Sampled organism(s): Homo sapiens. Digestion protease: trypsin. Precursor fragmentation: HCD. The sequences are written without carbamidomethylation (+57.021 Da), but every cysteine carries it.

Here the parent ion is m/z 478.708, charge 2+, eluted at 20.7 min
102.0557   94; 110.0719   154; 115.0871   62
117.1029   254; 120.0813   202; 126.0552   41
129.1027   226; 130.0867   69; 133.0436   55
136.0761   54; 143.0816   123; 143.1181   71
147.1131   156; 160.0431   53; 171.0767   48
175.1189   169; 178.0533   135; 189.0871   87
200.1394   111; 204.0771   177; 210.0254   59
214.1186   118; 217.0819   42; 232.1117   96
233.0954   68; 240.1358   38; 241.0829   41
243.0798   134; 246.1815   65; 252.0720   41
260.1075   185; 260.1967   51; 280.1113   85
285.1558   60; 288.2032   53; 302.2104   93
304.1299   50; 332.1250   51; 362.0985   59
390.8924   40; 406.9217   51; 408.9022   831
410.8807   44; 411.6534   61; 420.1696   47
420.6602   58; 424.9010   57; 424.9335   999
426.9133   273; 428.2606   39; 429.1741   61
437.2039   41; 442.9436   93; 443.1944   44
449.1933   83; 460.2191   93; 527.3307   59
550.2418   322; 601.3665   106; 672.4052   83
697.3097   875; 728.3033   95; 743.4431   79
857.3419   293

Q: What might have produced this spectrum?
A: VCFTCNR [very high]

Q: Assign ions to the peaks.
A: immonium F (120.0813), immonium C(cam) (133.0436), y1 (175.1189), a2 (232.1117), b2 (260.1075), y6-H2O²⁺ (420.1696), y6-NH3²⁺ (420.6602), y6²⁺ (429.1741), y3 (449.1933), y4 (550.2418), y5 (697.3097), y6 (857.3419)

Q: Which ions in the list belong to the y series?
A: y1, y3, y4, y5 and y6.

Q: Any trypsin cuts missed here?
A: Zero.

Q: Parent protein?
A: PHD finger protein 12 (PHF12, Q96QT6), residues 273 to 279.